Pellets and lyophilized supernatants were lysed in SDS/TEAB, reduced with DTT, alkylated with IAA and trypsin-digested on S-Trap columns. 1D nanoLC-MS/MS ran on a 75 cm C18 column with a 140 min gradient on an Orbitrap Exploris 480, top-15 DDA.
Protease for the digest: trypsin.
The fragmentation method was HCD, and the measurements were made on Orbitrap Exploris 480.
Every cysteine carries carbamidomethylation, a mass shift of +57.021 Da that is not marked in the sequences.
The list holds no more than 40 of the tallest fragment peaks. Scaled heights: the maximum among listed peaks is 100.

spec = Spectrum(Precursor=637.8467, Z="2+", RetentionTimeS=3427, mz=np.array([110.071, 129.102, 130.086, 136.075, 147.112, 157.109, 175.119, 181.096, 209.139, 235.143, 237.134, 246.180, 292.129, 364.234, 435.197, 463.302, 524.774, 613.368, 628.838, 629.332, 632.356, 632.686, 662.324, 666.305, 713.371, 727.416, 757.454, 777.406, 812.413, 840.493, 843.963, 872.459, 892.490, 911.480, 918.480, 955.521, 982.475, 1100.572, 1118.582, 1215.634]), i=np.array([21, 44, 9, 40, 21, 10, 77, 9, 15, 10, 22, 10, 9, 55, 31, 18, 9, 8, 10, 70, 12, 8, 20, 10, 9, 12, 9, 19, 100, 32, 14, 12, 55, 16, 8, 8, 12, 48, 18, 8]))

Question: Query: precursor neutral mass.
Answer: 1273.679 Da = 2 × (m/z − 1.00728).

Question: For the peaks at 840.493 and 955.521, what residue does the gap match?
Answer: Taking the difference yields 115.028, in agreement with aspartate (D), residue mass 115.027.

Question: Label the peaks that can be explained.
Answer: 175.119 (y1 +R); 613.368 (y5); 840.493 (y7 +IN); 955.521 (y8 +D); 1118.582 (y9 +Y); 435.197 (b3 +RYD); 662.324 (b5 +IN); 872.459 (b7 +PI); 1100.572 (b9 +ID); 157.109 (y1-H2O); 628.838 (precursor-H2O++); 629.332 (precursor-NH3++); 136.075 (imm. Y)

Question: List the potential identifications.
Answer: RYDINPIIDR
Est. probability: 99%
Likely also present: LIHVPGPDAIDK/2 at m/z 637.86, with 147.112 (y1); 364.234 (b3); 463.302 (b4); 812.413 (y8); 911.480 (y9)